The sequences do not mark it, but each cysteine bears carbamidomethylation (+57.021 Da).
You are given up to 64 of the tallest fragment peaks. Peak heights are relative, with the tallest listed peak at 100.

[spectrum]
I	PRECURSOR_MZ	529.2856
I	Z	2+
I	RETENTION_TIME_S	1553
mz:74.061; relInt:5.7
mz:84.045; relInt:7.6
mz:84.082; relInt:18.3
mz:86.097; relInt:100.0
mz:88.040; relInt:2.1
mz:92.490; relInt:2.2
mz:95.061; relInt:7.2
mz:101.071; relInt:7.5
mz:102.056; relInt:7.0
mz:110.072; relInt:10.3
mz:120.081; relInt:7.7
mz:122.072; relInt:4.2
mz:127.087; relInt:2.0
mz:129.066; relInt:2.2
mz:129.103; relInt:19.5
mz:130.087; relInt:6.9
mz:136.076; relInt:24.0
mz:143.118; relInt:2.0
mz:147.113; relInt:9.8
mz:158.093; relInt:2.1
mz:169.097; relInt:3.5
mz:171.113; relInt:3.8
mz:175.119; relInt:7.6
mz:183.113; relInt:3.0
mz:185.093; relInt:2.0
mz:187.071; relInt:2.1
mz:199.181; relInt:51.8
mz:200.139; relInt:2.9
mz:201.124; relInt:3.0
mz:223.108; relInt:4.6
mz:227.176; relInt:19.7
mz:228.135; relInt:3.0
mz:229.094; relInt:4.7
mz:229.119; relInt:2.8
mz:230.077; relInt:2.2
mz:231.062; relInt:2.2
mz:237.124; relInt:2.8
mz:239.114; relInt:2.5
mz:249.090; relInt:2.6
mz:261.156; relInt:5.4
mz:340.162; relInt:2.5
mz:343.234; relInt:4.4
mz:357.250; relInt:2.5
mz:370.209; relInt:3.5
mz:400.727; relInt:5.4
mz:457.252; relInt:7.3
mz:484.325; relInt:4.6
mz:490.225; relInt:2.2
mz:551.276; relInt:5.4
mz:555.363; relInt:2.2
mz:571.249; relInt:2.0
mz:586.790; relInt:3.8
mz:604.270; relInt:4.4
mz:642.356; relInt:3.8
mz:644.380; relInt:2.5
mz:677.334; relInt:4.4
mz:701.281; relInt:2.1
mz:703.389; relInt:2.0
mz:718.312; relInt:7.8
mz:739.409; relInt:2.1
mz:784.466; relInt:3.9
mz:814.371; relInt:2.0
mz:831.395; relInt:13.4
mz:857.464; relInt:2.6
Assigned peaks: y(1) +K = 147.11, y(2) +N = 261.16, y(4) +ND = 490.23, y(5) +N = 604.27, y(6) +N = 718.31, y(7) +I = 831.40, b(2) +LI = 227.18, y(1)-H2O = 129.10, y(1)-NH3 = 130.09, y(6)-NH3 = 701.28, y(7)-NH3 = 814.37, a(2) = 199.18, int. IN-CO = 200.14, int. IN = 228.14, int. NN = 229.09, int. ND = 230.08, imm(K-NH3) = 84.08, imm(L/I) = 86.10, imm(D) = 88.04
Likeliest peptide: LIINNNDNK (near certain, 99%)
Chemical formula: C44H76N14O16; Calculated mass: 1056.5564 Da; Intensity explained: 58%; Bonds covered: 6 of 8; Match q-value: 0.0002; Protein match: Coatomer subunit delta (ARCN1, A0A671UKN7); Position in protein: 326-334; Organism: Sparus aurata; Neutral mass: 1056.557 Da; Residues the ladder does not order: N6-D7

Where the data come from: Sample source (organism): Sparus aurata. Label-free shotgun proteomics of gilthead seabream liver to characterise the hepatic stress response. Three separate trials (overcrowding, repeated net handling with air exposure, and hypoxia) each compared a control group with a challenged group in triplicate tanks, with two fish sampled per tank. The sample: material: liver; trial: overcrowding; time: 54 days. enzyme=trypsin. Data acquired on Q Exactive.